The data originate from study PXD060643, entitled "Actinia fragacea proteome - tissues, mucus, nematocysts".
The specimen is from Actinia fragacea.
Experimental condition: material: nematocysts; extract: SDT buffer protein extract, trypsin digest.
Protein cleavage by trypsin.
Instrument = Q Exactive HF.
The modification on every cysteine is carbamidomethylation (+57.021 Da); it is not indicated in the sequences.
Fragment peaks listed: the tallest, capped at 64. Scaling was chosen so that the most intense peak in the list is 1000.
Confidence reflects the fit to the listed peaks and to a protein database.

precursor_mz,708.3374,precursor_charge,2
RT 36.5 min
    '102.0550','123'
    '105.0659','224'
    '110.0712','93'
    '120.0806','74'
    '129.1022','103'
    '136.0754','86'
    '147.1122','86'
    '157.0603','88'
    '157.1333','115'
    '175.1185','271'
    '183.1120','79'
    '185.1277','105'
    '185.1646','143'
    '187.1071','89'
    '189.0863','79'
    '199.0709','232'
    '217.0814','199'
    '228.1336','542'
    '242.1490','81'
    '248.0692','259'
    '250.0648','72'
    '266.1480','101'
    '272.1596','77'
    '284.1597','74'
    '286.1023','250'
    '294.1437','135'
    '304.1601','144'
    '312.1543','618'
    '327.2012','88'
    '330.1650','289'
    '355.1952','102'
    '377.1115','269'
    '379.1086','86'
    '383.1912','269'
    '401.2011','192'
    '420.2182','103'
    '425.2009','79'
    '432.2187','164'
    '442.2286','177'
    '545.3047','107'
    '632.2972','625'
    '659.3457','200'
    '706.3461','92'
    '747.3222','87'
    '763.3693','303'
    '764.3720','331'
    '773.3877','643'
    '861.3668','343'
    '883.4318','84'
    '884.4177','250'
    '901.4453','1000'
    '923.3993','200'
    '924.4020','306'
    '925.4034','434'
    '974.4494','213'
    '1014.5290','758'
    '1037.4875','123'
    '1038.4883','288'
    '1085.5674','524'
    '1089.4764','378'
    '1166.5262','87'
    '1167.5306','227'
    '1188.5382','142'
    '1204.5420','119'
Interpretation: LNVDINDPN(+0.98)SASR
Posterior probability: 95%
Next best: nothing close
Mods: deamidation on N9
Calculated mass: 1414.6688 Da
Precursor mass error: -6.1 ppm
Cleavages seen: 8 of 12
Neutral mass: 1414.660 Da
Peak identities: 175.1185 y1; 228.1336 b2; 327.2012 b3; 420.2182 y4; 425.2009 b4-NH3; 442.2286 b4; 632.2972 y6; 747.3222 y7; 861.3668 y8; 974.4494 y9; 1089.4764 y10; 1188.5382 y11